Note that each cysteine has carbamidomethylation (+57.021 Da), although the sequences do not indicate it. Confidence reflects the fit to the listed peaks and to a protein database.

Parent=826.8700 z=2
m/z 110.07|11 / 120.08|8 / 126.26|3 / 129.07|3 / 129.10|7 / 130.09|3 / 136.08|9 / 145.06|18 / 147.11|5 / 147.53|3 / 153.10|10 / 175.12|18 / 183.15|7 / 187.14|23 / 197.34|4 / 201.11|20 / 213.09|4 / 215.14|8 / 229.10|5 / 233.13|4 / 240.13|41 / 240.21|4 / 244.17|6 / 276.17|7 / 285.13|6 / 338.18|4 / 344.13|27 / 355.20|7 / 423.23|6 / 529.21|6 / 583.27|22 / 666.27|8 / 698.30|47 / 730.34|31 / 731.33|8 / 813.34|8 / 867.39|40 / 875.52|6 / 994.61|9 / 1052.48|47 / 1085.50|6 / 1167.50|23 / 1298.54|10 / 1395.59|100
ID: (carb)-TIPMDGQHFCFTR 0.99
Mods: carbamylation on the N-terminus; Elemental formula: C71H105N21O21S2; Precursor error: +1.2 ppm; Matched intensity: 78%; From protein: Aldehyde dehydrogenase X, mitochondrial (ALDH1B1, P30837); Protein positions: 160-172; Organism: Homo sapiens; Stretches of unproven order: G6-Q7
Annotated peaks: 110.07 -> Imm-H; 120.08 -> Imm-F; 145.06 -> b1; 175.12 -> y1; 201.11 -> int. PM-CO; 229.10 -> int. PM; 240.13 -> b2-H2O; 276.17 -> y2; 285.13 -> int. HF; 344.13 -> int. PMD; 355.20 -> b3; 423.23 -> y3; 529.21 -> int. PMDGQ; 583.27 -> y4; 666.27 -> int. PMDGQH; 698.30 -> y11++; 730.34 -> y5; 867.39 -> y6; 1052.48 -> y8; 1167.50 -> y9; 1298.54 -> y10; 1395.59 -> y11

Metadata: Species sampled: Homo sapiens. The sample: strain: HEK293T; material: cells; method: Q Exactive, data-dependent MS/MS. Enzymatic digestion was performed using trypsin. Fragmentation was done with HCD.